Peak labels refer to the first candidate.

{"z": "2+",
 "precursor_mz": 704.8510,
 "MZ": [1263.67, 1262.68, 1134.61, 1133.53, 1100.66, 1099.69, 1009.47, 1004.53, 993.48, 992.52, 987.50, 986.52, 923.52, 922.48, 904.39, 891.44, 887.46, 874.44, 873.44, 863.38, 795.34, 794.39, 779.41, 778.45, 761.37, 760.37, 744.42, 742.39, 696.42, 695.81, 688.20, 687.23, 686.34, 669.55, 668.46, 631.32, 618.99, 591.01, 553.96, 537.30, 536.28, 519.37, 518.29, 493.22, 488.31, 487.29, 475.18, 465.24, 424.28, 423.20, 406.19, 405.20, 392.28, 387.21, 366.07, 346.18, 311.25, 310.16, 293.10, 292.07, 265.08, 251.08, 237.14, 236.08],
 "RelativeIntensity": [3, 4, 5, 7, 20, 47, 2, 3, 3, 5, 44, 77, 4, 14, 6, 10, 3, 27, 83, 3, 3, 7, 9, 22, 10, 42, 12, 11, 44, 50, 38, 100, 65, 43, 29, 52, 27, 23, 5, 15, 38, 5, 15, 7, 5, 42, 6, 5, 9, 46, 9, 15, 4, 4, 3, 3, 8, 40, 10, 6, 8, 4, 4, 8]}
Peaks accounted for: b2-H2O+ = 292.07, b2-NH3+ = 293.10, b2+ = 310.16, y3-H2O+ = 387.21, y3+ or b3-H2O+ = 405.20, b3+ = 423.20, b3+ isotope = 424.28, b4-H2O+ = 518.29, b4-H2O+ isotope = 519.37, b4+ = 536.28, b4+ isotope = 537.30, y10++ = 618.99, y5+ = 631.32, precursor-H2O++ = 695.81, y6-H2O+ = 742.39, y6+ = 760.37, y6+ isotope = 761.37, b6+ = 778.45, b6+ isotope = 779.41, y7+ = 873.44, y7+ isotope = 874.44, y8+ = 986.52, y8+ isotope = 987.50, b8+ = 1004.53, y9+ = 1099.69, y9+ isotope = 1100.66, b9+ = 1133.53, b9+ isotope = 1134.61, b10+ = 1262.68, b10+ isotope = 1263.67
First choice: D(cam)HLIIEPEEEK
How sure: 0.60
Other contenders: (cam)-DHLIIEPEEEK (prob. 0.10); DH(cam)LIIEPEEEK (prob. 0.05)
Same sequence; the site is what is uncertain.
Observed mass: 1407.687 Da

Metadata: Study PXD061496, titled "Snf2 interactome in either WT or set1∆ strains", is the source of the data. Species of origin: Saccharomyces cerevisiae. Recorded for this sample: material: Snf2-GFP affinity purification; extract: GFP nanobody pull-down, in-gel trypsin digest. Proteins were cut into peptides with trypsin. Spectra were acquired on Orbitrap Fusion. Fragment m/z values are accurate only to about 0.5.